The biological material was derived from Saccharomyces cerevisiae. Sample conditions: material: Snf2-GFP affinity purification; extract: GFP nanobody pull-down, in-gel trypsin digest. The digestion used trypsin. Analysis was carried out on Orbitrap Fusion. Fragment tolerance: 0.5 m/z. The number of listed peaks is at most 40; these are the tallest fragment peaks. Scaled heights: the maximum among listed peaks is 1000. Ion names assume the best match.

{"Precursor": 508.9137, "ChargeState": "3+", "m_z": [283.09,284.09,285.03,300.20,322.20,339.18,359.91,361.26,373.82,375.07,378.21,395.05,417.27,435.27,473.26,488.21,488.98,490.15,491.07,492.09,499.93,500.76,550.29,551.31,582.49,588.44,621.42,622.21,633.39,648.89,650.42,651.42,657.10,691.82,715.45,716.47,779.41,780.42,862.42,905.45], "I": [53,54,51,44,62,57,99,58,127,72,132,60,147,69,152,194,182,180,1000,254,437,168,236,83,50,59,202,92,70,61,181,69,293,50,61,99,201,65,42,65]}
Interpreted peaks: y2+ 322.20; y3+ 435.27; y4+ 550.29; y5+ 621.42; y7+ 779.41; b8++ 373.82; b11++ 488.21; y3-H2O+ 417.27; y4+ iso1 551.31; y7+ iso1 780.42
Hits:
1. VC[Carbamidomethyl]GGDGSLTGADLFR 0.90
PTMs: carbamidomethylation on C2; Molecular formula: C63H101N19O23S; Precursor error: +10.1 ppm; Share of listed intensity explained: 25%; Bond coverage: 5 of 14; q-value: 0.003; Measured neutral mass: 1523.719 Da